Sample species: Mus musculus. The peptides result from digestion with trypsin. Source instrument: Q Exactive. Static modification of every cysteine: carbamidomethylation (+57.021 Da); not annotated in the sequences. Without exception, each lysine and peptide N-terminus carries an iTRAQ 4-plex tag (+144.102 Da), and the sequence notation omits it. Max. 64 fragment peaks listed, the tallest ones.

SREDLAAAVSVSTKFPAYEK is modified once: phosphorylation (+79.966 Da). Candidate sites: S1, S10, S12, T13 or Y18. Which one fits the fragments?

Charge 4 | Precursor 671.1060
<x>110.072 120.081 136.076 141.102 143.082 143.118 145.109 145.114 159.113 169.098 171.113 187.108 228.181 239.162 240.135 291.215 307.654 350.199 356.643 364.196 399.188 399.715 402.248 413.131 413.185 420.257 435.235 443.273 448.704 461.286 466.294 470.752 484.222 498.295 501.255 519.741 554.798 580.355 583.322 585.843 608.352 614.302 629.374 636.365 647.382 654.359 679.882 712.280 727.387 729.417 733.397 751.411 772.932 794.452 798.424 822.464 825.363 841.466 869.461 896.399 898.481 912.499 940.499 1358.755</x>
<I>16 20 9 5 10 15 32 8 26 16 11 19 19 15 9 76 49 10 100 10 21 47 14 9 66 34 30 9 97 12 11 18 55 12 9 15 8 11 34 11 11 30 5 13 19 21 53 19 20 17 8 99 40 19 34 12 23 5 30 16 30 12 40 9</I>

Modification site S1, peptide S(+79.97)REDLAAAVSVSTKFPAYEK. The evidence from b4²⁺ at 356.643, b5²⁺ at 413.185 and b6²⁺ at 448.704 fits S1 and not S10. What is seen for b4²⁺ at 356.643, b5²⁺ at 413.185 and b6²⁺ at 448.704 fits S1 and does not fit S12. There is a fit between b4²⁺ at 356.643, b5²⁺ at 413.185 and b6²⁺ at 448.704 and S1, and none between b4²⁺ at 356.643, b5²⁺ at 413.185 and b6²⁺ at 448.704 and T13.

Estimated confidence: near certain
Identified fragments:
120.081  imm F
136.076  imm Y
141.102  int PA-CO
143.082  int AA
143.118  int AV-CO
145.109  cleaved tag
159.113  int VS-CO
169.098  int PA
171.113  int AV
187.108  int VS
291.215  y1
307.654  b4-H3PO4²⁺
356.643  b4²⁺
364.196  b5-H3PO4²⁺
399.715  b6-H3PO4²⁺
402.248  y2-H2O
413.185  b5²⁺
420.257  y2
435.235  b7-H3PO4²⁺
443.273  int STK-H2O
448.704  b6²⁺
461.286  int STK
470.752  b8-H3PO4²⁺
484.222  b7²⁺
519.741  b8²⁺
583.322  y3
585.843  y7²⁺
608.352  int STKF
614.302  b4-H3PO4
636.365  y8²⁺
654.359  y4
679.882  y9²⁺
712.280  b4
727.387  b5-H3PO4
729.417  y10²⁺
733.397  y5-H2O
751.411  y5
772.932  y11²⁺
798.424  b6-H3PO4
822.464  y12²⁺
825.363  b5
869.461  b7-H3PO4
896.399  b6
898.481  y6
940.499  b8-H3PO4
1358.755  y9